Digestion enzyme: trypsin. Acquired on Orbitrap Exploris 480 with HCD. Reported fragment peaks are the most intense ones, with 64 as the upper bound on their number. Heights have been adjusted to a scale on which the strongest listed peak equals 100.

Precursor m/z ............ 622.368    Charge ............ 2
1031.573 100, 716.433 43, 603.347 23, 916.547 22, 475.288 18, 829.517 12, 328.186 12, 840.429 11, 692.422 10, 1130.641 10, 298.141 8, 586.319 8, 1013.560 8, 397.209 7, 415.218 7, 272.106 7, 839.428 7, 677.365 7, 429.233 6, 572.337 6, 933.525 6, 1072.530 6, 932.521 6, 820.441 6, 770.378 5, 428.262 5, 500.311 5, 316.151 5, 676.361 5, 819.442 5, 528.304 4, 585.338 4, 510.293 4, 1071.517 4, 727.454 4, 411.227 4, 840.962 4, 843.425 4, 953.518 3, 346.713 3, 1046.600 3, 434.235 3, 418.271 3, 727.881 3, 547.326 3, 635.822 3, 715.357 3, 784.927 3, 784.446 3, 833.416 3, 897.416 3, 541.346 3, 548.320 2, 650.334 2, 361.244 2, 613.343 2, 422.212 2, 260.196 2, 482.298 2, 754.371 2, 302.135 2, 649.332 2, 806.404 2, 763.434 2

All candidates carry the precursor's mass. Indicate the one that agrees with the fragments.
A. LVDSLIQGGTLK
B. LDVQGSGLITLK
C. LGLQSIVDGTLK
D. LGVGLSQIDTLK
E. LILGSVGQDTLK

Which one? A, LVDSLIQGGTLK.

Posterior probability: 0.99
Identified fragments:
- 1031.573: y(10)
- 716.433: y(7)
- 603.347: y(6)
- 916.547: y(9)
- 475.288: y(5)
- 829.517: y(8)
- 328.186: b(3)
- 1130.641: y(11)
- 298.141: internal-DSL-H2O
- 586.319: y(6)-NH3
- 1013.560: y(10)-H2O
- 397.209: b(4)-H2O
- 415.218: b(4)
- 429.233: internal-DSLI
- 500.311: a(5)
- 316.151: internal-DSL
- 528.304: b(5)
- 585.338: y(6)-H2O
- 510.293: b(5)-H2O
- 418.271: y(4)
- 361.244: y(3)
- 260.196: y(2)
- 302.135: internal-VDS